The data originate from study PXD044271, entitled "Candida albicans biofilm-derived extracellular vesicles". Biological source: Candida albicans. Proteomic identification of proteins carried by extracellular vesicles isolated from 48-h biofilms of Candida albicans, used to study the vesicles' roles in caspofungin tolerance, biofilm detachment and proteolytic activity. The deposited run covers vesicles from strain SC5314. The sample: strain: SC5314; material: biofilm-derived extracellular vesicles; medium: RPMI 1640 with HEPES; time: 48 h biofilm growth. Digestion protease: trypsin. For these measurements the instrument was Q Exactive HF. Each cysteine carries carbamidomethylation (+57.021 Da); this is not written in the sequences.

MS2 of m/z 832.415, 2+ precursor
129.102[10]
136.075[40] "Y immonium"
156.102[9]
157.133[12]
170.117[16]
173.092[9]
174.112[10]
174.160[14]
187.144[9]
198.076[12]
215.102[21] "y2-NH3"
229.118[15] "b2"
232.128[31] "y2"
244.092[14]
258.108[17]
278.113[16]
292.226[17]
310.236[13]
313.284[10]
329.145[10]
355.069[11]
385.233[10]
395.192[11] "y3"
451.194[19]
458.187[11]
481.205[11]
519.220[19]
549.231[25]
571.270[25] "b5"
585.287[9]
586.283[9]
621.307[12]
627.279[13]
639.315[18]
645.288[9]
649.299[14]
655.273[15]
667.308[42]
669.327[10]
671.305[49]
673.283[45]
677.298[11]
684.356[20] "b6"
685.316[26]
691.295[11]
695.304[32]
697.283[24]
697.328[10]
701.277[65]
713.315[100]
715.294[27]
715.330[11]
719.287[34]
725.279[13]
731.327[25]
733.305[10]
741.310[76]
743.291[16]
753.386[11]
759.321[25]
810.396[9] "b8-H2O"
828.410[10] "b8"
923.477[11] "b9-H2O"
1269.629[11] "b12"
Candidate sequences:
- IDVDQLGSLAQEYNV [90%]
PTMs: none
Chemical formula: C72H114N18O27
Theoretical neutral mass: 1662.8101 Da
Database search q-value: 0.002
Protein match: Thioredoxin (TRX1, A0A1D8PU69)
Location: 55-69
Organism: Candida albicans
Cleavage: one end was not made by the enzyme